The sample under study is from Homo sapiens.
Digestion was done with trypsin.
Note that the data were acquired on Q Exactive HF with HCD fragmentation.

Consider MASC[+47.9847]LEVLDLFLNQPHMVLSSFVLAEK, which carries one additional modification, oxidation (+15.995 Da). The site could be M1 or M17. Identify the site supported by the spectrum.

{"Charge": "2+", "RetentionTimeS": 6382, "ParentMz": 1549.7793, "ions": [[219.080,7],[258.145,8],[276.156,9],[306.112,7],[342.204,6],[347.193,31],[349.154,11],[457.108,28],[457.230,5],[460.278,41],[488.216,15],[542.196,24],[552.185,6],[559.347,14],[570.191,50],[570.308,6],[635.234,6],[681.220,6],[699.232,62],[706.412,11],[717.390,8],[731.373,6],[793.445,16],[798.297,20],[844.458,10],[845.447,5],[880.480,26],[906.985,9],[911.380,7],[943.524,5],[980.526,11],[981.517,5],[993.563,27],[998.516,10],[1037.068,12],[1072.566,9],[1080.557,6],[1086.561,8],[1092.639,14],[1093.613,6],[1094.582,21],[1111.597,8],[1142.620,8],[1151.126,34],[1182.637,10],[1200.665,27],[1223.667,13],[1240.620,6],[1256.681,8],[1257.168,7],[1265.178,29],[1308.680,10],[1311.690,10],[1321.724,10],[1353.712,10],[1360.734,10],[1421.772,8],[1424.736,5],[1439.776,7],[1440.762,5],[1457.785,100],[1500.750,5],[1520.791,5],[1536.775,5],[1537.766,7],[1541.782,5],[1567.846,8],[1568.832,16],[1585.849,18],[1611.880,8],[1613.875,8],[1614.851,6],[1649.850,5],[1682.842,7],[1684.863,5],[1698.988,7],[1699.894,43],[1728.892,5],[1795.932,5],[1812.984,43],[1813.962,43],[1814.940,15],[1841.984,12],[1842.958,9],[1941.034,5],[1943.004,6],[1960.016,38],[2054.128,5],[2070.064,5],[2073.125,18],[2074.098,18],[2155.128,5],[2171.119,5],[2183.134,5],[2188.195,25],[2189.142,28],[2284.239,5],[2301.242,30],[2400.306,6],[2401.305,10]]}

The ion evidence from b(5) at 570.191, b(6) at 699.232 and y(13) at 1457.785 matches a modified M1 and not a modification on M17. The peptide is M[+15.9949]ASC[+47.9847]LEVLDLFLNQPHMVLSSFVLAEK; the site is M1.

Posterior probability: 90%
Peak annotations: y(13) 1457.785 | b(6) 699.232 | b(5) 570.191 | y(16) 1812.984 | y(15) 1699.894 | y(4) 460.278 | y(17) 1960.016 | y(20)²⁺ 1151.126 | y(3) 347.193 | y(20) 2301.242 | y(22)²⁺ 1265.178 | b(4) 457.108 | y(9) 993.563 | y(21)²⁺ 1200.665 | y(8) 880.480 | a(5) 542.196 | y(19)²⁺ 1094.582 | b(7) 798.297 | y(14) 1585.849 | y(18) 2073.125 | y(7) 793.445 | y(14)-NH3 1568.832 | y(10) 1092.639 | y(5) 559.347 | y(11) 1223.667 | y(18)²⁺ 1037.068 | y(6) 706.412 | y(17)²⁺ 980.526 | y(12) 1360.734 | y(23)²⁺ 1321.724 | y(21) isotope 2401.305 | y(2) 276.156 | y(16)²⁺ 906.985 | y(20)-NH3²⁺ 1142.620 | y(2)-H2O 258.145 | y(22)-NH3²⁺ 1256.681 | y(14)-H2O 1567.846 | b(8) 911.380 | b(3) 306.112 | y(15)-NH3 1682.842 | y(13)-H2O 1439.776 | b(2) 219.080 | b(6)-H2O 681.220 | b(6)-CH4SO 635.234 | y(21) 2400.306 | int LEV 342.204 | y(17)-NH3 1943.004 | b(5)-H2O 552.185 | y(19)-NH3 2171.119 | y(13)-NH3 1440.762 | y(16)-NH3 1795.932 | int EVLD 457.230 | y(20)-NH3 2284.239